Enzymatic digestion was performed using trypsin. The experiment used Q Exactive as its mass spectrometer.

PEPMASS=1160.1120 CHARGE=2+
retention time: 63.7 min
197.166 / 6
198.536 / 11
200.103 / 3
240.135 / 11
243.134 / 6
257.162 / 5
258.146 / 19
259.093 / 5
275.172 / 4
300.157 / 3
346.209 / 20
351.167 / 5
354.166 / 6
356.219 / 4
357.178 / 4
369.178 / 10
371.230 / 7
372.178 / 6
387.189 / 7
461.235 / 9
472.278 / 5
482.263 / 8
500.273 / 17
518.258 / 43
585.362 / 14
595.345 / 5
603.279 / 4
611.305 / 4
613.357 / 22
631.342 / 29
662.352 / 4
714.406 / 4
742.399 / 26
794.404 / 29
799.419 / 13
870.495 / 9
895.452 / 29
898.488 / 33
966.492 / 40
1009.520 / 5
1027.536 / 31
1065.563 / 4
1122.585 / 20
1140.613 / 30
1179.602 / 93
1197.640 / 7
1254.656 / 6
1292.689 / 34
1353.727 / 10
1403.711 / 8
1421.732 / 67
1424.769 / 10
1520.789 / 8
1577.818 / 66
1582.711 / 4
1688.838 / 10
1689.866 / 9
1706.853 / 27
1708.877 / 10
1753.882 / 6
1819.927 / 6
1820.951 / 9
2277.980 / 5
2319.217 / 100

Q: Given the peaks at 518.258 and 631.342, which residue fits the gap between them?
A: With a residue mass of 113.084, leucine or isoleucine (L/I) matches the gap of 113.084.

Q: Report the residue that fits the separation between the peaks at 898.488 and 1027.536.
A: The step is 129.048; glutamate (E) has residue mass 129.043 and matches it.

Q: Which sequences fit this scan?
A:
1. KEELLEGVEIGGVATYLGDAQK	0.99

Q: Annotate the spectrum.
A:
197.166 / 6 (unknown)
198.536 / 11 (unknown)
200.103 / 3 (AQ internal)
240.135 / 11 (b2-H2O)
243.134 / 6 (EL internal)
257.162 / 5 (y2-H2O)
258.146 / 19 (b2)
259.093 / 5 (EE internal)
275.172 / 4 (y2)
300.157 / 3 (LEG internal)
346.209 / 20 (y3)
351.167 / 5 (unknown)
354.166 / 6 (EEL-H2O internal)
356.219 / 4 (ELL internal)
357.178 / 4 (EIGG internal)
369.178 / 10 (b3-H2O)
371.230 / 7 (unknown)
372.178 / 6 (EEL internal)
387.189 / 7 (b3)
461.235 / 9 (y4)
472.278 / 5 (a4)
482.263 / 8 (b4-H2O)
500.273 / 17 (b4)
518.258 / 43 (y5)
585.362 / 14 (a5)
595.345 / 5 (b5-H2O)
603.279 / 4 (unknown)
611.305 / 4 (unknown)
613.357 / 22 (b5)
631.342 / 29 (y6)
662.352 / 4 (unknown)
714.406 / 4 (a6)
742.399 / 26 (b6)
794.404 / 29 (y7)
799.419 / 13 (b7)
870.495 / 9 (a8)
895.452 / 29 (y8)
898.488 / 33 (b8)
966.492 / 40 (y9)
1009.520 / 5 (b9-H2O)
1027.536 / 31 (b9)
1065.563 / 4 (y10)
1122.585 / 20 (y11)
1140.613 / 30 (b10)
1179.602 / 93 (y12)
1197.640 / 7 (b11)
1254.656 / 6 (b12)
1292.689 / 34 (y13)
1353.727 / 10 (b13)
1403.711 / 8 (y14-H2O)
1421.732 / 67 (y14)
1424.769 / 10 (b14)
1520.789 / 8 (y15)
1577.818 / 66 (y16)
1582.711 / 4 (unknown)
1688.838 / 10 (y17-H2O)
1689.866 / 9 (unknown)
1706.853 / 27 (y17)
1708.877 / 10 (unknown)
1753.882 / 6 (unknown)
1819.927 / 6 (y18)
1820.951 / 9 (unknown)
2277.980 / 5 (unknown)
2319.217 / 100 (precursor)

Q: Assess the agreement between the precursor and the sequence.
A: The m/z calculates to 1160.1076, so the error is +3.8 ppm.

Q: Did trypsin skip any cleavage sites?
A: 1, located after K1.